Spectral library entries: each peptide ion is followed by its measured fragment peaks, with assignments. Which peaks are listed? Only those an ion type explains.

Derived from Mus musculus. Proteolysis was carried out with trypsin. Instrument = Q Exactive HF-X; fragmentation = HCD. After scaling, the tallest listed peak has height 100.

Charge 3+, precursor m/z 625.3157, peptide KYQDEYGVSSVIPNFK
picco 505.28: 100 y4
picco 136.08: 41 immonium Y
picco 129.10: 40 y1-H2O
picco 884.38: 37 b7
picco 618.36: 33 y5
picco 891.49: 21 y8
picco 664.29: 16 b5
picco 212.10: 16 internal PN
picco 804.46: 13 y7
picco 294.18: 12 y2
picco 717.43: 12 y6
picco 983.44: 12 b8
picco 256.13: 12 internal VSS-H2O
picco 359.17: 11 internal PNF
picco 147.11: 8 y1
picco 488.25: 8 y4-NH3
picco 408.22: 7 y3
picco 827.36: 6 b6
picco 274.14: 6 internal VSS
picco 535.25: 5 b4
picco 1139.50: 4 b10-H2O
picco 487.27: 4 y9-NH3++
picco 420.22: 4 b3
picco 1157.51: 3 b10
picco 1052.46: 3 b9-H2O
picco 955.45: 2 a8
picco 1070.47: 1 b9
picco 1238.57: 1 b11-H2O
Chance of being right: 99%

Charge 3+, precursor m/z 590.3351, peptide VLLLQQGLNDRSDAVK
picco 129.10: 100 y1-H2O
picco 185.17: 100 a2
picco 213.16: 81 b2
picco 147.11: 52 y1
picco 779.43: 45 y14++ isotope
picco 722.38: 43 y13++
picco 778.92: 42 y14++
picco 657.33: 39 y12-NH3++
picco 130.09: 37 y1-NH3
picco 199.18: 34 internal LL-CO
picco 665.84: 28 y12++
picco 227.18: 20 internal LL
picco 326.24: 19 b3
picco 1074.56: 19 y10
picco 656.83: 16 y12-H2O++
picco 601.81: 16 y11++
picco 242.15: 16 internal LQ
picco 593.30: 13 y11-NH3++
picco 317.22: 12 y3
picco 1202.61: 10 y11
picco 537.78: 10 y10++
picco 592.80: 8 y11-H2O++
picco 835.46: 7 y15++
picco 1185.58: 7 y11-NH3
picco 355.23: 6 internal LLQ
picco 904.45: 6 y8
picco 1057.52: 5 y10-NH3
picco 1017.53: 5 y9
picco 1330.67: 4 y12
picco 1184.58: 3 y11-H2O
picco 1313.65: 3 y12-NH3
Chance of being right: 99%

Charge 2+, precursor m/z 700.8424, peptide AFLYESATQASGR
picco 219.11: 100 b2
picco 101.07: 82 immonium Q
picco 777.38: 68 y8
picco 906.43: 67 y9
picco 136.08: 62 immonium Y
picco 175.12: 60 y1
picco 1069.49: 60 y10
picco 120.08: 60 immonium F
picco 332.20: 41 b3
picco 619.32: 31 y6
picco 672.34: 20 y7-H2O
picco 1182.57: 18 y11
Chance of being right: 99%

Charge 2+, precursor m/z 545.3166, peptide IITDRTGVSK
picco 86.10: 100 immonium L/I
picco 199.18: 89 a2
picco 863.46: 69 y8
picco 129.10: 41 y1-H2O
picco 147.11: 35 y1
picco 234.14: 25 y2
picco 227.18: 23 b2
picco 84.08: 18 immonium K-NH3
picco 130.09: 18 y1-NH3
picco 488.77: 16 y9++
picco 976.54: 14 y9
picco 856.49: 12 b8
picco 536.31: 9 prec-H2O++
picco 828.49: 8 a8
picco 943.51: 8 b9
picco 845.45: 7 y8-H2O
picco 216.13: 6 y2-H2O
picco 762.41: 6 y7
picco 647.39: 5 y6
picco 757.42: 4 b7
Chance of being right: 99%

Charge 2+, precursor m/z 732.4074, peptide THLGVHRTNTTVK
picco 239.11: 100 b2
picco 352.20: 39 b3
picco 1225.71: 32 y11
picco 1112.62: 32 y10
picco 723.90: 23 prec-NH3++
picco 600.81: 21 b11-H2O++
picco 956.53: 20 y8
picco 129.10: 20 y1-H2O
picco 613.35: 19 y11++
picco 659.36: 13 b12++
picco 650.35: 12 b12-H2O++
picco 409.22: 12 b4
picco 246.18: 10 y2
picco 508.29: 9 b5
picco 480.29: 6 a5
picco 347.23: 6 y3
picco 819.47: 5 y7
Chance of being right: 99%